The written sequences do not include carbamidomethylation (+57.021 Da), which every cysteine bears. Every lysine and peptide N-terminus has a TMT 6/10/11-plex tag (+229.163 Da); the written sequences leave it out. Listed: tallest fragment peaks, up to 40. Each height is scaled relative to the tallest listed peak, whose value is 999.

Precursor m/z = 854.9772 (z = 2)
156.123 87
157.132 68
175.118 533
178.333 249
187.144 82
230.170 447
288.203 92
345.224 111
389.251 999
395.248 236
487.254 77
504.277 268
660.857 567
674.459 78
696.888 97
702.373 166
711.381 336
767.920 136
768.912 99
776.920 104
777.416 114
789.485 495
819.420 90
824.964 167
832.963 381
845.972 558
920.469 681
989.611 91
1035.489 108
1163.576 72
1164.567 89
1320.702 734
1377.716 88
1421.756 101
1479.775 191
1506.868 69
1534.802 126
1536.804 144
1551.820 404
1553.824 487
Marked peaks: 175.118 y1, 288.203 y2, 389.251 y3, 504.277 y4, 819.420 y7, 920.469 y8, 1035.489 y9, 696.888 y10^2, 674.459 b2, 789.485 b3, 989.611 b5, 1320.702 b8, 660.857 b8^2, 1421.756 b9, 711.381 b9^2, 767.920 b10^2, 487.254 y4-NH3, 702.373 b9-H2O^2, 845.972 precursor-H2O^2, 230.170 tag ion
Peptide: SKDTVSEDTIR (99%)
PTMs: only the fixed ones; Elemental formula: C66[13C]8H127N17[15N]2O26; Monoisotopic mass: 1707.9409 Da; Precursor error: -0.6 ppm; Share of listed intensity explained: 66%; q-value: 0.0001; Taxon: Homo sapiens

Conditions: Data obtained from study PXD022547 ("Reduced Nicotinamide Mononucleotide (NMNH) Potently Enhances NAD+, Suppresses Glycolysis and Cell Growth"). Sample species: Homo sapiens. Conditions of this sample: material: cultured cells. Digestion protease: trypsin. Instrument used: Orbitrap Fusion Lumos. Fragmentation used: HCD.